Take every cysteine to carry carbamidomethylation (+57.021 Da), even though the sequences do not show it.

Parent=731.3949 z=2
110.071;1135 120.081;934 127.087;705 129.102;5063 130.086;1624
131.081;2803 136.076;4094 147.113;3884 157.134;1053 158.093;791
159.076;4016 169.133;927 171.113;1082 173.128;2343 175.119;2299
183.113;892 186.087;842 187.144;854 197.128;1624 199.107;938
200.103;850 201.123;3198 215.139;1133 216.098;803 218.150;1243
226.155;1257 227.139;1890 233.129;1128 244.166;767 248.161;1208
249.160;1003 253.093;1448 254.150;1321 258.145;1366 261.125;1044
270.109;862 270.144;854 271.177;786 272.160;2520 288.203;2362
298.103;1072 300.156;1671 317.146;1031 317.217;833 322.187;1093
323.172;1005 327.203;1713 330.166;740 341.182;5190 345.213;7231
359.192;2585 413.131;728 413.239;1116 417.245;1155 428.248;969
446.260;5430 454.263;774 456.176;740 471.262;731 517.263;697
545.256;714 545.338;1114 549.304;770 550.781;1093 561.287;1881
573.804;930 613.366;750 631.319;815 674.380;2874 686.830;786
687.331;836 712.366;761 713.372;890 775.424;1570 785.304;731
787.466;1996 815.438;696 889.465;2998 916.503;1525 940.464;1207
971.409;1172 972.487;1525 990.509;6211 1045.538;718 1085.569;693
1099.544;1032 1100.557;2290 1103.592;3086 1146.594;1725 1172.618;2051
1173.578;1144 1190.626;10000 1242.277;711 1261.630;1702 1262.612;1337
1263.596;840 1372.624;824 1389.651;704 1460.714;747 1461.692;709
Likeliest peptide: SAISLTNTLDTPTK, almost certain
Mods: none
Precursor mass error: +2.1 ppm
Explained intensity: 55%
Source protein: Hydroxysteroid dehydrogenase-like protein 2 (HSDL2, Q6YN16)
Residues: 103-116
Organism: Homo sapiens
Observed mass: 1460.775 Da
Residues the ladder does not order: S1-A2, T8-L9
Fragment matches:
- 147.11: y(1)
- 248.16: y(2)
- 345.21: y(3)
- 446.26: y(4)
- 561.29: y(5)
- 775.42: y(7)
- 889.47: y(8)
- 990.51: y(9)
- 1103.59: y(10)
- 1190.63: y(11)
- 159.08: b(2)
- 272.16: b(3)
- 359.19: b(4)
- 129.10: y(1)-H2O
- 130.09: y(1)-NH3
- 327.20: y(3)-H2O
- 428.25: y(4)-H2O
- 1172.62: y(11)-H2O
- 254.15: b(3)-H2O
- 341.18: b(4)-H2O
- 454.26: b(5)-H2O
- 131.08: a(2)
- 244.17: a(3)
- 171.11: internal-TP-CO
- 173.13: internal-IS-CO
- 183.11: internal-IS-H2O
- 187.14: internal-LT-CO
- 197.13: internal-LT-H2O
- 199.11: internal-TP
- 201.12: internal-IS
- 215.14: internal-LT
- 216.10: internal-TN
- 300.16: internal-TPT
- 317.15: internal-TNT
- 330.17: internal-TLD

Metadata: Origin (species): Homo sapiens. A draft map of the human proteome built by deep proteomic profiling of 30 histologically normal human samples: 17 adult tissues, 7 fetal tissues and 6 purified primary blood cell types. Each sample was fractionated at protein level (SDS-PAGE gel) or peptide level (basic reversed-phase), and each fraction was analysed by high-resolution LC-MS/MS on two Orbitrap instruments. Sample details: clinical group: histologically normal; time: adult; material: B cells; extract: basic reversed-phase peptide fractionation; method: basic reversed-phase fractionation, LTQ Orbitrap Elite; fraction: 09. The data were collected using HCD fragmentation.